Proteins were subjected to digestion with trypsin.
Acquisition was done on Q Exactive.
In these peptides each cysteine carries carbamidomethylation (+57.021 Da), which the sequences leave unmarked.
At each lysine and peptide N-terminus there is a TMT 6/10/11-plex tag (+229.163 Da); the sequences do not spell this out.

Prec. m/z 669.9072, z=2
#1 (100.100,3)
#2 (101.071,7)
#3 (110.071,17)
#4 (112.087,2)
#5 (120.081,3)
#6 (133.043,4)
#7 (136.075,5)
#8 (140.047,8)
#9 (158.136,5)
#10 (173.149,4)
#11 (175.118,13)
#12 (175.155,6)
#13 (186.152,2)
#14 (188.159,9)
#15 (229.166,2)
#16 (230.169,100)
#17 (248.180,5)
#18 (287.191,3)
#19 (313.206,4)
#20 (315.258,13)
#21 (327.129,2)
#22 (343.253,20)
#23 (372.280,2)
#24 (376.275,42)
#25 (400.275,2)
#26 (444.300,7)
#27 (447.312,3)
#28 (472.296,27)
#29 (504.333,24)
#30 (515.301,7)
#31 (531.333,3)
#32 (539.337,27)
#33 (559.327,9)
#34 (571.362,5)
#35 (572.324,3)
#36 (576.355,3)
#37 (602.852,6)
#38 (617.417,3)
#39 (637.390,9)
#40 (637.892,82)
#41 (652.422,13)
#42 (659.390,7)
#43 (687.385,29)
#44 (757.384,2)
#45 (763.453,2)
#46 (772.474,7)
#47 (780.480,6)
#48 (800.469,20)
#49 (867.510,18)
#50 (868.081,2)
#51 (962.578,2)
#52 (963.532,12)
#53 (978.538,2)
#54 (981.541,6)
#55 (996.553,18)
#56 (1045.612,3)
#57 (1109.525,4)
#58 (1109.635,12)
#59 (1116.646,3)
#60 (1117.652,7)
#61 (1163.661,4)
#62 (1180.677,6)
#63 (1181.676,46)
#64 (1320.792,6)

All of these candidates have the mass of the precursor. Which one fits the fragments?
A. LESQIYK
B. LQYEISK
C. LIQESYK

The answer is A.

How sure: fairly confident
Next best: IESQIYK, doubtful
Marked peaks, assuming the first: 101.071 = Q immonium, 136.075 = Y immonium, 230.169 = intact tag, 315.258 = a1, 343.253 = b1, 376.275 = y1, 444.300 = a2, 472.296 = b2, 531.333 = a3, 539.337 = y2, 559.327 = b3, 652.422 = y3, 659.390 = a4, 687.385 = b4, 763.453 = y4-NH3, 772.474 = a5, 780.480 = y4, 800.469 = b5, 867.510 = y5, 963.532 = b6, 978.538 = y6-H2O, 996.553 = y6